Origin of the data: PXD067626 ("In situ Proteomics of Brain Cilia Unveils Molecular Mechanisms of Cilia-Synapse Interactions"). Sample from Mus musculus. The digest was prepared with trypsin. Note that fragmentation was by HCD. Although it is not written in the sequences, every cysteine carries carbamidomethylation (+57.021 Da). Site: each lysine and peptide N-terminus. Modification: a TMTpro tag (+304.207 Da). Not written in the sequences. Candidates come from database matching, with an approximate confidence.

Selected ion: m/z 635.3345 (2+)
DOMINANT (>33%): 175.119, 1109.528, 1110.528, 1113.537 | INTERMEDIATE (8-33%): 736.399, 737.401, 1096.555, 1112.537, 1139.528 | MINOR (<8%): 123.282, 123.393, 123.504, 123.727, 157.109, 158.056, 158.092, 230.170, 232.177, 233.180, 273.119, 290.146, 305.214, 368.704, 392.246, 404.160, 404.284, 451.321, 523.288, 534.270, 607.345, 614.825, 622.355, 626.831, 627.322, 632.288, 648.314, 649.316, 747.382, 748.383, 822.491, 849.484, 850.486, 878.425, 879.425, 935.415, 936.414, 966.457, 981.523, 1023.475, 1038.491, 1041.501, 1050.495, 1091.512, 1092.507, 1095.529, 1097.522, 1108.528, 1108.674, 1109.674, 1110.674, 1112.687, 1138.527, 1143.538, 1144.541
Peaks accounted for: 175.119 [y1], 736.399 [b4], 849.484 [b5], 523.288 [b2], 622.355 [b3], 158.092 [y1-NH3], 273.119 [y2-NH3], 392.246 [b1], 404.160 [y3-NH3], 290.146 [y2], 305.214 [cleaved tag], 534.270 [y4], 878.425 [y7], 747.382 [y6], 157.109 [y1-H2O], 648.314 [y5]
Top hit: SMVNLMDR 0.99
Precursor error: +0.2 ppm
Intensity explained: 20%
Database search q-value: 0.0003
Source protein: Calpain-1 catalytic subunit (Capn1, O35350)
Residues: 591-598
Organism: Mus musculus
Neutral mass: 1268.654 Da